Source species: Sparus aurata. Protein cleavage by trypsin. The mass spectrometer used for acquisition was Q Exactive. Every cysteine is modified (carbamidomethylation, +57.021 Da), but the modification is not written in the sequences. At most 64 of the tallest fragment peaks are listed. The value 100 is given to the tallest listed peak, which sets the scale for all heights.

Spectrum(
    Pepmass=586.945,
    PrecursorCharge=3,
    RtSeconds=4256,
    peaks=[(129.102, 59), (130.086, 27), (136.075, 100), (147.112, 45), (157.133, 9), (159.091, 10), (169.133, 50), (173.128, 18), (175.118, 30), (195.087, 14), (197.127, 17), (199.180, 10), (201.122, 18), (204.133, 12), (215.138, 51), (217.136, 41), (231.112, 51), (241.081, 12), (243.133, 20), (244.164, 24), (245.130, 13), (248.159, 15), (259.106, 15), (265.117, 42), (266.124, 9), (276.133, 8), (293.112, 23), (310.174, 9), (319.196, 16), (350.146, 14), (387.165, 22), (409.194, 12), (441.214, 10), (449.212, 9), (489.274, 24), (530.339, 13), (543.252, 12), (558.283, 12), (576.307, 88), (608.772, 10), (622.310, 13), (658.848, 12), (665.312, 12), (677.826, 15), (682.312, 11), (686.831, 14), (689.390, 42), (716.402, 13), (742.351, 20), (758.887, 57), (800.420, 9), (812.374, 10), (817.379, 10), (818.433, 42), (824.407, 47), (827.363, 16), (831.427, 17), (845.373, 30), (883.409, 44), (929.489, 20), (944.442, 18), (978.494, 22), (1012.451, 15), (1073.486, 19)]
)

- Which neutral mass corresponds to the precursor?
  The calculation (m/z − 1.00728) × 3 returns 1757.813 Da.

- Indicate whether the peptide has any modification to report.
  Yes, the peptide has cyclisation to pyroglutamate on the N-terminus.

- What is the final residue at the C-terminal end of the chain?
  It is lysine (K).

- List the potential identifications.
  * (-17.03)-QFQEAGHFDADNIRK (high, 99%)

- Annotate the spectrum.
  y1-H2O	129.10
a2	231.11
y1	147.11
y1-NH3	130.09
y8	978.49
b3	387.17
y13-NH3^2	742.35
y7	831.43
y12-H2O^2	677.83
b2	259.11
y12^2	686.83
y4	530.34
y11^2	622.31
y6	716.40
y9^2	558.28
int AGH	266.12

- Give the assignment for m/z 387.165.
  That's b3 at m/z 387.165, in other words the first 3 residues (QFQ), charge 1+.

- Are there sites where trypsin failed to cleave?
  Yes, 1; the enzyme did not cut after R14.

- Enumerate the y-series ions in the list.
  y1, y4, y6, y7, y8, y9, y11 and y12.

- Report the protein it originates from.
  Spectrin alpha chain, non-erythrocytic 1 (SPTAN1, A0A671Y1K4), residues 766 to 780.